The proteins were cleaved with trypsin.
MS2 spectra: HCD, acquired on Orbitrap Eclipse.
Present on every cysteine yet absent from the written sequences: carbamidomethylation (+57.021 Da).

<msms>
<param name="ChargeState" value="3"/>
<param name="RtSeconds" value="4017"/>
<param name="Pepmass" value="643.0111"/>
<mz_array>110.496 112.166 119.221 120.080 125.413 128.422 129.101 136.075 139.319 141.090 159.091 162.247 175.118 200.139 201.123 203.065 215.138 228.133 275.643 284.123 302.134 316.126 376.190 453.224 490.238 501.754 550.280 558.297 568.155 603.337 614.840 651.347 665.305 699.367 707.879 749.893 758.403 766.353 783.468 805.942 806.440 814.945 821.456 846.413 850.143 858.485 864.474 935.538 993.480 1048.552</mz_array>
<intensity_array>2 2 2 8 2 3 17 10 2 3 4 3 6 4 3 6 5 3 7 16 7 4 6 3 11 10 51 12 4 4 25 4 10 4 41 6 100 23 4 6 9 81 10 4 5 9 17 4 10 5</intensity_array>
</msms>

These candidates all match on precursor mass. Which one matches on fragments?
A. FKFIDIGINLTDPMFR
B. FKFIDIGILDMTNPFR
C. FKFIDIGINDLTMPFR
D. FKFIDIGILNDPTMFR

Select A (FKFIDIGINLTDPMFR).

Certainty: 0.99
Interpreted peaks:
mz,ion
120.080,Imm-F
175.118,y1
275.643,y4++
453.224,y3
550.280,y4
651.347,b5
665.305,y5
766.353,y6
821.456,b7
993.480,y8